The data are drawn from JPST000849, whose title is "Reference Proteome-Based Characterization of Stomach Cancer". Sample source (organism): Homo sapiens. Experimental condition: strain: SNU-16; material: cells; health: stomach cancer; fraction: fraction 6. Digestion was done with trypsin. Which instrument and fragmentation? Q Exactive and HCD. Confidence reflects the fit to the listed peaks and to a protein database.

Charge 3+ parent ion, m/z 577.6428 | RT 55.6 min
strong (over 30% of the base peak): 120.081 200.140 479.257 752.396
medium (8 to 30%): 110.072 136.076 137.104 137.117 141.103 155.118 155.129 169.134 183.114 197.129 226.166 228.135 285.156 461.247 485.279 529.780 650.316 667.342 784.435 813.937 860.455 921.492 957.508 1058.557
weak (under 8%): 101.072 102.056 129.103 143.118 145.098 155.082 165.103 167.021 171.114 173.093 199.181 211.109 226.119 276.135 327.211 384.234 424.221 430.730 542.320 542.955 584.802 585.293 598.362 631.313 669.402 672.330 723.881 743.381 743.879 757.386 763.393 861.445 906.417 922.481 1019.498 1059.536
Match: NLGLFQHHDAITGTAK[+8.0142] (confident, 99%)
Molecular formula: C70[13C]6H119N21[15N]2O23
Intensity explained: 60%
Protein match: Alpha-mannosidase 2 (MAN2A1, Q16706)
Position in protein: 562-577
What each peak is: 101.072 imm. Q, 110.072 imm. H, 120.081 imm. F, 137.117 y1-H2O, 143.118 internal-LG-CO, 145.098 internal-TA-CO, 155.082 internal-TA-H2O, 155.129 y1, 171.114 internal-LG, 173.093 internal-TA, 200.140 a2, 211.109 b2-NH3, 226.166 y2, 228.135 b2, 276.135 internal-FQ, 285.156 b3, 327.211 y3, 384.234 y4, 461.247 y9++, 485.279 y5, 529.780 y10++, 584.802 y11-H2O++, 585.293 y11-NH3++, 598.362 y6, 667.342 y12++, 669.402 y7, 723.881 y13++, 743.381 y14-H2O++, 743.879 y14-NH3++, 752.396 y14++, 784.435 y8, 921.492 y9, 1058.557 y10